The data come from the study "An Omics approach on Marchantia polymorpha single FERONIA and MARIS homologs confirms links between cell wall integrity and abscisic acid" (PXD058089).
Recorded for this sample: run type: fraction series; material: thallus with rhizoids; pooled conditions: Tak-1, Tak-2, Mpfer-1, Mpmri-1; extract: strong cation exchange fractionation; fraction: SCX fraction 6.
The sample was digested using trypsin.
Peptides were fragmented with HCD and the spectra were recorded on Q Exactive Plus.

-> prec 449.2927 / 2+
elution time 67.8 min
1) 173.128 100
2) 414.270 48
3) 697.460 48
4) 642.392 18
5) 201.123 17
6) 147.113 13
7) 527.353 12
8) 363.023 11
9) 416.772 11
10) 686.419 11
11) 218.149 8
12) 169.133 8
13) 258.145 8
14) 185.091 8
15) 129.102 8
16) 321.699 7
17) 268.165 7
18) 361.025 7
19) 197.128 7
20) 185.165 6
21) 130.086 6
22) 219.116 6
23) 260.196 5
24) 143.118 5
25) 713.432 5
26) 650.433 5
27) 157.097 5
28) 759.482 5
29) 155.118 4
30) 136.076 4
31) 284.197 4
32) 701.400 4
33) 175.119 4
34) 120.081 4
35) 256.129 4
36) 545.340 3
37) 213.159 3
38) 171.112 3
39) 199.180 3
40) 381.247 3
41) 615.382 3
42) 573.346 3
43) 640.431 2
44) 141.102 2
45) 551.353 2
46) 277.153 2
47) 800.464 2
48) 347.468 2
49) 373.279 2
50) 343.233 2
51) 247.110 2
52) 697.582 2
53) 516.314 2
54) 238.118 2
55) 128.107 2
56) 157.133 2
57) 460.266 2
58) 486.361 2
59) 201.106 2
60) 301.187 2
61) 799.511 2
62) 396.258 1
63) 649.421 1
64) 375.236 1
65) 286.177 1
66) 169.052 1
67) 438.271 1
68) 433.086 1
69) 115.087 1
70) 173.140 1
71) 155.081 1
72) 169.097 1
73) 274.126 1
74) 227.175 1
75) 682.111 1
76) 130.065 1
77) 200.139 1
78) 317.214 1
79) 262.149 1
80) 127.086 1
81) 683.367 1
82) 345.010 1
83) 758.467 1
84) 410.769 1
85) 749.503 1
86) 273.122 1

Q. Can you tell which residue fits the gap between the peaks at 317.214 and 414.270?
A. Subtraction gives 97.056, which matches the residue mass of proline (P) (97.053).

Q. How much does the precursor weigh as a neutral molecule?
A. 896.571 Da. Working: subtract the proton mass 1.00728 from the m/z, then multiply by 2.

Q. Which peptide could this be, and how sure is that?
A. SLGIIPVAK
Reliability: confident, 99%

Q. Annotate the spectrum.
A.
m/z 129.102: y1-H2O
m/z 130.086: y1-NH3
m/z 143.118: LG-CO internal
m/z 147.113: y1
m/z 169.133: PV-CO internal
m/z 171.112: LG internal
m/z 173.128: a2
m/z 197.128: PV internal
m/z 199.180: II-CO internal
m/z 200.139: y2-H2O
m/z 201.123: b2
m/z 218.149: y2
m/z 227.175: II internal
m/z 258.145: b3
m/z 268.165: PVA internal
m/z 284.197: LGI internal
m/z 317.214: y3
m/z 381.247: GIIP internal
m/z 396.258: y4-H2O
m/z 414.270: y4
m/z 527.353: y5
m/z 697.460: y7